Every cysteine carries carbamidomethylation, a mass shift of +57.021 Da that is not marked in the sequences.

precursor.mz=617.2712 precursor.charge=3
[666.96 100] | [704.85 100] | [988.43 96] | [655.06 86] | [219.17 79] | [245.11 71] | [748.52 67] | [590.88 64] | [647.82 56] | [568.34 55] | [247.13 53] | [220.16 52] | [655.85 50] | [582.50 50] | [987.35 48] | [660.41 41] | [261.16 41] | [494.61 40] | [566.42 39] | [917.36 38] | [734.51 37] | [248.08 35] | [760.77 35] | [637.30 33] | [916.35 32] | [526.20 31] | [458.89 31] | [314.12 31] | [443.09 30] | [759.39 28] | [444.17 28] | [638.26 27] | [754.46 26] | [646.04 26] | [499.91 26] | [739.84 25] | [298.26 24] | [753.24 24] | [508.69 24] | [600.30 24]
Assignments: 261.16: y2; 526.20: y8^2; 655.06: y10^2; 314.12: b3; 443.09: b4; 646.04: y10-H2O^2
First choice: [Gln->pyro-Glu]-QSDEVEEDRFFSHNK
How sure: high
PTMs: cyclisation to pyroglutamate on the N-terminus
Formula: C79H112N22O30
Monoisotopic mass: 1848.7915 Da
Precursor error: +0.2 ppm
Explained intensity: 14%
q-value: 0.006
Species: Bacillus subtilis
Residues the ladder does not order: Q1-D3, D8-H13, N14-K15

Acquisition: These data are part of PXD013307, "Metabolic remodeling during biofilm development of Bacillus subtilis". The material is from Bacillus subtilis subsp. subtilis NCIB 3610 = ATCC 6051 = DSM 10. Time-resolved study of metabolic remodeling during pellicle biofilm development in Bacillus subtilis, combining metabolomics, transcriptomics and proteomics. Biofilm cells were sampled at time points from 8 to 32 hours of growth; these runs are proteomic analyses of late biofilm time points. Cell pellets lysed in 6 M guanidine HCl with heating, methanol precipitation, reduction/alkylation (TCEP/CAA) in urea, overnight trypsin digestion, Strata-X desalting; peptides analysed by nanoLC-MS/MS on Orbitrap instruments. Proteins were proteolysed with trypsin. Fragmentation was done with HCD. MS2 resolution: low (0.5 m/z tolerance).